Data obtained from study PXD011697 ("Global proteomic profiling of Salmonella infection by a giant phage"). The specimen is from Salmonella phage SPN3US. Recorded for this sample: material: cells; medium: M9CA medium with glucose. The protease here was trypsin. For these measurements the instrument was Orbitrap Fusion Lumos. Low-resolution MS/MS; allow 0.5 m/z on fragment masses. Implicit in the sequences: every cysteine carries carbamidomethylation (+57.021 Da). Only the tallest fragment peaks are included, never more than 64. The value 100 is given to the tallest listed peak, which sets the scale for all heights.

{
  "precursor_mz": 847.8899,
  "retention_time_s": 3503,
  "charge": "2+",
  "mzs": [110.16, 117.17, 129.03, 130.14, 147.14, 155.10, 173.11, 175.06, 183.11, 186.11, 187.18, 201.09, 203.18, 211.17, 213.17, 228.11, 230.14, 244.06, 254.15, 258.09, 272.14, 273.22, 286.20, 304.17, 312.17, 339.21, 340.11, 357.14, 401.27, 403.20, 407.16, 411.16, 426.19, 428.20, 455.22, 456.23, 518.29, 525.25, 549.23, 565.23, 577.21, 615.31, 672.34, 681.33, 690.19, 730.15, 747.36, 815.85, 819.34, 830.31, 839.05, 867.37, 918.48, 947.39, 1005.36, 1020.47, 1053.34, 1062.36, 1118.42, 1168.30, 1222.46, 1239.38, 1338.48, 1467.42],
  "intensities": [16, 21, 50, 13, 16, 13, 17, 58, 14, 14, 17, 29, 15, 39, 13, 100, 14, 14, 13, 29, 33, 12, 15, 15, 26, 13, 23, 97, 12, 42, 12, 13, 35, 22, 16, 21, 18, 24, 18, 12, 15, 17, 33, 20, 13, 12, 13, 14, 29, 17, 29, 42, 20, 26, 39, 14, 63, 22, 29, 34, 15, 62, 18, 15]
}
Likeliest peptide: VQEVADGEWYDVER
Estimated probability: 99%
Other possibilities: -
Mods: none
Monoisotopic mass: 1693.7584 Da
Error: +4.0 ppm
Explained intensity: 44%
Protein match: Uncharacterized protein (SPN3US_0025, G5DEB8)
Species: Salmonella phage
Observed mass: 1693.765 Da
Labelled peaks: 175.06 y1; 228.11 b2; 286.20 y2-H2O; 304.17 y2; 339.21 b3-H2O; 340.11 b3-NH3; 357.14 b3; 403.20 y3; 428.20 a4; 456.23 b4; 518.29 y4; 681.33 y5; 839.05 precursor-H2O 2+; 867.37 y6; 1053.34 y8; 1168.30 y9; 1222.46 y10-NH3; 1239.38 y10; 1338.48 y11